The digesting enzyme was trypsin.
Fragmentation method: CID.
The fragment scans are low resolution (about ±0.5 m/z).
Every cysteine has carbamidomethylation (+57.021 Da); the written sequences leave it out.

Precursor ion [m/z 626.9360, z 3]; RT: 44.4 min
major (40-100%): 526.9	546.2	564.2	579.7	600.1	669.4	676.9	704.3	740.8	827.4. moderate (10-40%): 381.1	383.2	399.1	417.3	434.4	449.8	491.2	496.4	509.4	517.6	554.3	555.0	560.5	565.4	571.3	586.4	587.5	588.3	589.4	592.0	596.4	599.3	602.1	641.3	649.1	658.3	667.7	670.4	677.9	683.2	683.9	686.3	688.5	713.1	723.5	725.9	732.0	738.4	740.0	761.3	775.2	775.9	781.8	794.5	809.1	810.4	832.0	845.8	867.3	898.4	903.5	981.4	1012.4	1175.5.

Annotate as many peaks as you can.
| m/z | ion |
|---|---|
| 399.1 | b4 |
| 417.3 | y3 |
| 434.4 | y7(2+) |
| 449.8 | b8(2+) |
| 491.2 | y8(2+) |
| 526.9 | y9(2+) |
| 546.2 | y4 |
| 588.3 | b10(2+) |
| 599.3 | y5-H2O |
| 641.3 | b6 |
| 658.3 | b12-H2O(2+) |
| 676.9 | y11(2+) |
| 686.3 | y6-H2O |
| 704.3 | y6 |
| 732.0 | b13(2+) |
| 740.8 | y12(2+) |
| 827.4 | b7 |
| 867.3 | y7 |
| 898.4 | b8 |
| 981.4 | y8 |
| 1012.4 | b9 |
| 1175.5 | b10 |

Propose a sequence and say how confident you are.
(pyro)-QASEQNWANYSAEQNR
Posterior probability: 0.99

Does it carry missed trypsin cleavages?
Missed sites: 0.